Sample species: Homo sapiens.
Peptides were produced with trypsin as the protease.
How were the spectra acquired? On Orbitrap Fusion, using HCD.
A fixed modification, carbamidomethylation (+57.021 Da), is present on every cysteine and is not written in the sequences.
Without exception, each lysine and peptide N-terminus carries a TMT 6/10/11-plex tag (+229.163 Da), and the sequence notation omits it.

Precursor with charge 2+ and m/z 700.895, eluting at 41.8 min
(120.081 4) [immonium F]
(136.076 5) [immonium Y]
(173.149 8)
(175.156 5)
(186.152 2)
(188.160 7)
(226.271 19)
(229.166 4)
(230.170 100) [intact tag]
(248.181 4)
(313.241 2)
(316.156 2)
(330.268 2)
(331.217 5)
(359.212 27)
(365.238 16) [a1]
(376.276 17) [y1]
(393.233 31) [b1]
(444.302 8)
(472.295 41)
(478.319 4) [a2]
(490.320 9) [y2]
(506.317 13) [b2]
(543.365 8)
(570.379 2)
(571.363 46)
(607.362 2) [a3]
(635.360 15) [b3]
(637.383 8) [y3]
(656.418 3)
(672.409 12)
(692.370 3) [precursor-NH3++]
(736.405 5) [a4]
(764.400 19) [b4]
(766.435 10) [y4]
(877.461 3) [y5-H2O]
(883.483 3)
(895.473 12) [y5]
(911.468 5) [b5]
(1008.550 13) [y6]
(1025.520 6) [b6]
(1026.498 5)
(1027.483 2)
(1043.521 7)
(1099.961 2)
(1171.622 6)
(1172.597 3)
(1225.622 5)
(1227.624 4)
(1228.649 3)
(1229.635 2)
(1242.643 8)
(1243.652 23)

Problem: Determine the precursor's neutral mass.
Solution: Neutral mass = 2 × (m/z − 1.00728) = 1399.775 Da.

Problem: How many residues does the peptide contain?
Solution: 7 amino acid residues.

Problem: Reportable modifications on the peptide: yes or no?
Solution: Modifications to report: none.

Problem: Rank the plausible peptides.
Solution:
1. YIEEFNK 99%

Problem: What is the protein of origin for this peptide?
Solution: Microtubule cross-linking factor 1 (MTCL1, Q9Y4B5), residues 1427 to 1433.

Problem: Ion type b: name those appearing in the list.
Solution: b1, b2, b3, b4, b5 and b6.

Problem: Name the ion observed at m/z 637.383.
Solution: The signal at m/z 637.383 corresponds to y3, namely the last 3 residues (FNK), charge 1+.

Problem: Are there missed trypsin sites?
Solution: Zero missed sites.